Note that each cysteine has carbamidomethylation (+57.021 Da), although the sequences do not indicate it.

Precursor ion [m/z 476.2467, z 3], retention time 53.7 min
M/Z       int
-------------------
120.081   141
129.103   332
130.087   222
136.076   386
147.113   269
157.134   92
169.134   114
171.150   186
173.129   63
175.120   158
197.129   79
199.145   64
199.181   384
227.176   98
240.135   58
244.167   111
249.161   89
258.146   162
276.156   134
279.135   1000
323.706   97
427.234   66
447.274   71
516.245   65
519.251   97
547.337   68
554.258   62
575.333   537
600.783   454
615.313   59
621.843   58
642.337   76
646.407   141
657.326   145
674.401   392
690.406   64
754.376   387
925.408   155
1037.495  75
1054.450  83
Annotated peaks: 147.11 y(1) +K, 276.16 y(2) +E, 1037.50 y(8), 519.25 y(8)++, 600.78 y(9)++ +Y, 657.33 y(10)++ +L, 227.18 b(2) +LL, 129.10 y(1)-H2O, 130.09 y(1)-NH3, 258.15 y(2)-H2O, 199.18 a(2), 136.08 immonium Y
Leading candidate: LLYTDRYPEEK
Estimated confidence: confident
Also possible: none
PTMs: none
Elemental formula: C65H99N15O21
Precursor error: +3.0 ppm
Share of listed intensity explained: 38%
Bonds covered: 5 of 10
Organism: Homo sapiens
Precursor neutral mass: 1425.718 Da
Order not shown by the fragments: T4-E9

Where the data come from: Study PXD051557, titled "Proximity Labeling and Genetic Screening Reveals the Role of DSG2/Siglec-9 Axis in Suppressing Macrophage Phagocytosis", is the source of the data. The sample under study is from Homo sapiens. Conditions of this sample: strain: A375 melanoma cell line; material: cells; extract: streptavidin enrichment of biotinylated proteins. Protein cleavage by trypsin. Mass spectrometer Q Exactive, fragmentation HCD.